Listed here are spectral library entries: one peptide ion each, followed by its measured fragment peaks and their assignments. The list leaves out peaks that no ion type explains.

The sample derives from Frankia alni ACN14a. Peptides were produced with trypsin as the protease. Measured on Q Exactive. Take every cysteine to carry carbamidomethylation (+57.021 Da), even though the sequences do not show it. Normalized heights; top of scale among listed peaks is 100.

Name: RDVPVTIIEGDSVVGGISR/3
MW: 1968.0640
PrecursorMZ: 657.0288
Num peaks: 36
169.134 44 int(VP-CO)
175.119 55 y1
197.129 56 int(VP)
215.139 17 int(TI)
243.134 16 int(IE)
245.127 7 y2-NH3
262.151 11 y2
300.157 6 int(IEG)
325.685 15 b6-H2O 2+
334.694 7 b6 2+
371.202 13 b3
382.226 22 b7-H2O 2+
391.232 11 b7 2+
411.264 9 int(PVTI)
432.257 20 y4
447.775 12 b8 2+
489.278 78 y5
567.328 22 b5
588.347 92 y6
650.362 48 b6-H2O
668.373 63 b6
687.417 23 y7
753.463 28 a7
774.448 34 y8
781.457 100 b7
866.549 11 a8
889.474 24 y9
894.542 34 b8
928.481 8 y10-H2O
946.496 71 y10
1023.580 15 b9
1057.533 11 y11-H2O
1075.537 47 y11
1188.626 16 y12
1195.634 7 b11
1264.652 24 b12-H2O
Chance of being right: 99%